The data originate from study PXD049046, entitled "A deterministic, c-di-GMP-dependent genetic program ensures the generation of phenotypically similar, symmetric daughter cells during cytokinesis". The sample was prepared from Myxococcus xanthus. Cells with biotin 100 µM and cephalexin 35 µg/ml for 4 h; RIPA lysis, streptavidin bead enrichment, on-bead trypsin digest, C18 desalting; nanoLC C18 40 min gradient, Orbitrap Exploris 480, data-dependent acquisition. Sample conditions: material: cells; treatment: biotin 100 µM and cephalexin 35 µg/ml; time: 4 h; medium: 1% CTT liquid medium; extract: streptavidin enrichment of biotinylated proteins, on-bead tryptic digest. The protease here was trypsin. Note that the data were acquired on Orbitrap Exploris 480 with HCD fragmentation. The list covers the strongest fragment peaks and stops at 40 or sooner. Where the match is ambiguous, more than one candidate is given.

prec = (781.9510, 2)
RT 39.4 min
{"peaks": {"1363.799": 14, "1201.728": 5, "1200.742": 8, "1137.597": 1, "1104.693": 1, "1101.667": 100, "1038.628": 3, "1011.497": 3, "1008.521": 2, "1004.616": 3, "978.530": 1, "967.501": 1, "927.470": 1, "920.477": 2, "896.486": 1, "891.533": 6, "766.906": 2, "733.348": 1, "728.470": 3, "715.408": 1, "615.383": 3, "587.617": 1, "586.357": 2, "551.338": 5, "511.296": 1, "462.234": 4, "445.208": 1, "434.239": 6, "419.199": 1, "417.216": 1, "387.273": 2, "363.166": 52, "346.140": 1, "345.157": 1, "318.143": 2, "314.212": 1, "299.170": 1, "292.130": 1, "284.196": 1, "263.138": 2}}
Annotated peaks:
| m/z | ion |
|---|---|
| 263.138 | YV internal |
| 292.130 | QY internal |
| 345.157 | b3-18 |
| 346.140 | b3-17 |
| 363.166 | b3 |
| 387.273 | y3 |
| 434.239 | a4 |
| 445.208 | b4-17 |
| 462.234 | b4 |
| 551.338 | y9^2 |
| 586.357 | PLYLV internal |
| 615.383 | y5 |
| 715.408 | PLYLVE internal |
| 728.470 | y6 |
| 891.533 | y7 |
| 1004.616 | y8 |
| 1101.667 | y9 |
| 1200.742 | y10 |
| 1363.799 | y11 |
Sequences that fit:
#1 AQYVPLYLVELVR, probability 99%
Modifications: none
Chemical formula: C75H119N17O19
Monoisotopic mass: 1561.8868 Da
Share of listed intensity explained: 86%
Backbone bonds with an ion: 8 of 12